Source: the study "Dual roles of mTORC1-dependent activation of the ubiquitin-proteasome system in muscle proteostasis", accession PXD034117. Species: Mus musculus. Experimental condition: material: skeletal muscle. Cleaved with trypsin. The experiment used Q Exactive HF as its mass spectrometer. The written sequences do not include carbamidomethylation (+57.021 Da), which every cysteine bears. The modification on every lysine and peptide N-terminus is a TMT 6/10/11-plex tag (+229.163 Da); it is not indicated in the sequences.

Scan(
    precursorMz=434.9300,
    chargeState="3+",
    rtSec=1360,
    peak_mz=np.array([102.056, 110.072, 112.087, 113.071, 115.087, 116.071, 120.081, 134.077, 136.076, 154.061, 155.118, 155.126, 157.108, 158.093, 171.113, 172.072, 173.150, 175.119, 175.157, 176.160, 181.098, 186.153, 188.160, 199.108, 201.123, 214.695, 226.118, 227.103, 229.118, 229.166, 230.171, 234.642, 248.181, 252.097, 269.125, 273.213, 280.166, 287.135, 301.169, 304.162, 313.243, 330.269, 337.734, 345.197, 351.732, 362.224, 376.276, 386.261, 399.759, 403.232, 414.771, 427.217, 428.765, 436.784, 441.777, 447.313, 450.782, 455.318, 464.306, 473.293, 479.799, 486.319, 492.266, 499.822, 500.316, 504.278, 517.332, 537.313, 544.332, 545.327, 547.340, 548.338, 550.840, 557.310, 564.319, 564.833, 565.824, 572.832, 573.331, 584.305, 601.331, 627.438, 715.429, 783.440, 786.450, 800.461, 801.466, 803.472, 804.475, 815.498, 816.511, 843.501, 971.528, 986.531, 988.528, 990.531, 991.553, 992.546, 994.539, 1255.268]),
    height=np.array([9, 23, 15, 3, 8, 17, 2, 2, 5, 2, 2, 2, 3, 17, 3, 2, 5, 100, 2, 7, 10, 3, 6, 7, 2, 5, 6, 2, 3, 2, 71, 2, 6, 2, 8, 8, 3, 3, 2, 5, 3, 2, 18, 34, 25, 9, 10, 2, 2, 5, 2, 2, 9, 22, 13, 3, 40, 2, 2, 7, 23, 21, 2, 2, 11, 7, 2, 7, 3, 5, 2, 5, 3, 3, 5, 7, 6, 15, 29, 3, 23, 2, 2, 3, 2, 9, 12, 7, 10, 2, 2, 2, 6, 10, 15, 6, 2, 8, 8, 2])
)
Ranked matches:
#1 DKPTVER: strong
Mods: only the fixed ones; Monoisotopic mass: 1301.7709 Da; Precursor mass error: -2.1 ppm; Intensity explained: 47%; Stretches of unproven order: none
Annotated peaks:
imm. E	102.056
imm. R-NH3	112.087
y1-H2O	157.108
y1-NH3	158.093
y1	175.119
intact tag	230.171
y2-NH3	287.135
y5++	301.169
y2	304.162
b1	345.197
b2++	351.732
y3	403.232
int. PTVE	427.217
b4-H2O++	441.777
b4++	450.782
y6++	479.799
b5++	500.316
y4	504.278
b6++	564.833
y5-NH3	584.305
y5	601.331